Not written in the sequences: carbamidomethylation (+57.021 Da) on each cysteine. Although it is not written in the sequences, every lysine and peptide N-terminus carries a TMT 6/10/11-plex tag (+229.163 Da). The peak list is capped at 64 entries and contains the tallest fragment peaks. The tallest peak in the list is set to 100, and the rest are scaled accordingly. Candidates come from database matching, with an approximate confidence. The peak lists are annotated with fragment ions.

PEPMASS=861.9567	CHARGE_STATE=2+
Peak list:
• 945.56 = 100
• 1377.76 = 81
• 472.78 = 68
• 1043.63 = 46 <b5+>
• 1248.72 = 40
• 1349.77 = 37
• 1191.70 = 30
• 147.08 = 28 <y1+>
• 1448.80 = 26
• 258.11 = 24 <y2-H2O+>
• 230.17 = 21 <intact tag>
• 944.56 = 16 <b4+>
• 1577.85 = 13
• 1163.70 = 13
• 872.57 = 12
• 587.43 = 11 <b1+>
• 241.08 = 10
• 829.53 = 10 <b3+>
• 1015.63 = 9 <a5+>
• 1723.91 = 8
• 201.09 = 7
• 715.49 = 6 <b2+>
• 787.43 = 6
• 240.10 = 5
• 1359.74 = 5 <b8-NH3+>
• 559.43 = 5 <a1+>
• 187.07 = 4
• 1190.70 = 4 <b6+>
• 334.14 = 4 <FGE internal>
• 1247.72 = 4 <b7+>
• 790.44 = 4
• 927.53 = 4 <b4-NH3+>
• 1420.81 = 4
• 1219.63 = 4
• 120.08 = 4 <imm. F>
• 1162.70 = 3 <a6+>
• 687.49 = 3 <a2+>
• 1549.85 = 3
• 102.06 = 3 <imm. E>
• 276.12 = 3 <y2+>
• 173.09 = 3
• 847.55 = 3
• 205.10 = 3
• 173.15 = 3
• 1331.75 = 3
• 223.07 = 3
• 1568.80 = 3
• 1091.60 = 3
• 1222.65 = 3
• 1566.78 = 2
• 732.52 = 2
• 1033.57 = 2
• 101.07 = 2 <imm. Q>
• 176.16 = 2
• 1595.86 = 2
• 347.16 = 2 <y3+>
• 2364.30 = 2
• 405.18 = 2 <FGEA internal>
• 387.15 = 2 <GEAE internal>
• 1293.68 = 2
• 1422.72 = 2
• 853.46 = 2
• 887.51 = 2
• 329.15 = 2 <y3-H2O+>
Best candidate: KQNDVFGEAEQ
Est. probability: 0.99
Molecular formula: C69[13C]8H121N17[15N]2O25 | Error: -0.1 ppm | Bonds covered: 10 of 10 | Protein: Rab GDP dissociation inhibitor alpha (GDI1, P31150) | Taxon: Homo sapiens | Residues the ladder does not order: none

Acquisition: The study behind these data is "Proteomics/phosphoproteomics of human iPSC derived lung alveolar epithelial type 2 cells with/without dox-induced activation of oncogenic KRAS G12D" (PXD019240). The origin of the sample is Homo sapiens. Recorded for this sample: strain: iPSC line with NKX2-1 GFP and SFTPC tdTomato reporters; material: iPSC-derived alveolar epithelial type 2 cells; genotype: doxycycline-inducible KRAS G12D in AAVS1; extract: whole proteome; tmt mix: doxycycline vs vehicle. The digestion used trypsin. Spectra were acquired on Q Exactive HF-X. The software merged each recognised isotope cluster into one peak at charge 1.